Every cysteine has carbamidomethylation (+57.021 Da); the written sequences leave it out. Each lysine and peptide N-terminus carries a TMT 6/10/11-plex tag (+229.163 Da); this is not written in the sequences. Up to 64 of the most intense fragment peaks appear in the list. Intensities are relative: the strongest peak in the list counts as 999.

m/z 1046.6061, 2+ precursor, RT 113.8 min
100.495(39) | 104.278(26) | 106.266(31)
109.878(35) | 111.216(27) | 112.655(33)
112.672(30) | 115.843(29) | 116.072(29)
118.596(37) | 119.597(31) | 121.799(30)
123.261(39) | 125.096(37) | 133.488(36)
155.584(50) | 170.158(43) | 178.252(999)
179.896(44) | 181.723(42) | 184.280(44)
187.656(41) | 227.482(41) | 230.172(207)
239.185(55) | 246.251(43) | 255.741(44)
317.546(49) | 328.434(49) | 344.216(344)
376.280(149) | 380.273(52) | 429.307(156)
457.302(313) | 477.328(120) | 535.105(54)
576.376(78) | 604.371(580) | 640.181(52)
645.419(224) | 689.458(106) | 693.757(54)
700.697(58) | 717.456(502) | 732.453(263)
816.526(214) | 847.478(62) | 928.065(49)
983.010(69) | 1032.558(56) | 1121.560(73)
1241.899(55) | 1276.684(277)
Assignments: 604.371 b3, 717.456 b4, 344.216 b1, 457.302 b2, 1276.684 y10, 732.453 y5, 645.419 y4, 816.526 b5, 230.172 tag ion, 429.307 a2, 376.280 y1, 477.328 y2, 689.458 a4, 576.376 a3, 847.478 y6, 1032.558 y8
Putative peptide: NIFLVPFGQDSPATK
Confidence in the match: 0.99
Close rivals: none
Modifications: only the fixed ones; Molecular formula: C92[13C]8H156N20[15N]2O26; Monoisotopic mass: 2091.1770 Da; Share of listed intensity explained: 59%; Cleavages seen: 11 of 14; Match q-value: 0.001; Neutral mass: 2091.198 Da; Stretches of unproven order: P6-F7, G8-Q9, P12-A13

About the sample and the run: The sample originates from Desulfitobacterium hafniense DCB-2. The sample: strain: DCB-2; material: cells; extract: OFF-Gel peptide fraction; fraction: 06. The digestion used trypsin. Note that the data were acquired on Orbitrap Fusion Lumos with HCD fragmentation.